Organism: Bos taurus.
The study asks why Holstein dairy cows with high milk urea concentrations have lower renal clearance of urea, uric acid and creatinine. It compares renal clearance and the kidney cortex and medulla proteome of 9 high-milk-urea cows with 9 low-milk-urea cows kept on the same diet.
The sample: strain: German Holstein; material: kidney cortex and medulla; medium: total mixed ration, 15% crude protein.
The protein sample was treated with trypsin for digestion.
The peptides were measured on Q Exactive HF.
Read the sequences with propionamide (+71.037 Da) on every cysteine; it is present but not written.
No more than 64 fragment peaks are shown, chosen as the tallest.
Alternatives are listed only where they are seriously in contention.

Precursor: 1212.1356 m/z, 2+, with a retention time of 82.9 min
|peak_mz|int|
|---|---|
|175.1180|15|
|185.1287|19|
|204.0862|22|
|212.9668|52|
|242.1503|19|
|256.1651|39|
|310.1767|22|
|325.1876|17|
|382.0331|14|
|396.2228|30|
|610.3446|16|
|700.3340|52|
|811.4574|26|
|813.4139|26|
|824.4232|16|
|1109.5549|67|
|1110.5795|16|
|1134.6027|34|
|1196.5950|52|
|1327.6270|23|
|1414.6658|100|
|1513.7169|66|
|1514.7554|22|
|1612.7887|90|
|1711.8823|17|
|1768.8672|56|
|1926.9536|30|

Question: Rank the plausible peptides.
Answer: IAALQSAGVVVSMSPAQLGTTMYK
Confidence: 0.99

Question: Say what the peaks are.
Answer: 310.1767 = y2 +YK; 700.3340 = y6; 813.4139 = y7 +L; 1109.5549 = y10 +PAQ; 1196.5950 = y11 +S; 1327.6270 = y12 +M; 1414.6658 = y13 +S; 1513.7169 = y14 +V; 1612.7887 = y15 +V; 1711.8823 = y16 +V; 1768.8672 = y17 +G; 1926.9536 = y19 +SA; 185.1287 = b2 +IA; 256.1651 = b3 +A; 811.4574 = b9; 242.1503 = int LQ

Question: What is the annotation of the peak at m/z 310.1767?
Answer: The identity of the m/z 310.1767 peak is y2: the last 2 residues (YK), charge 1+.

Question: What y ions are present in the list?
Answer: y2, y6, y7, y10, y11, y12, y13, y14, y15, y16, y17 and y19.

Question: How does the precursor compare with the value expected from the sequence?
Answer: We calculate m/z 1212.1373, so the error is -1.4 ppm.

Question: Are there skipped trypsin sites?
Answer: It has none.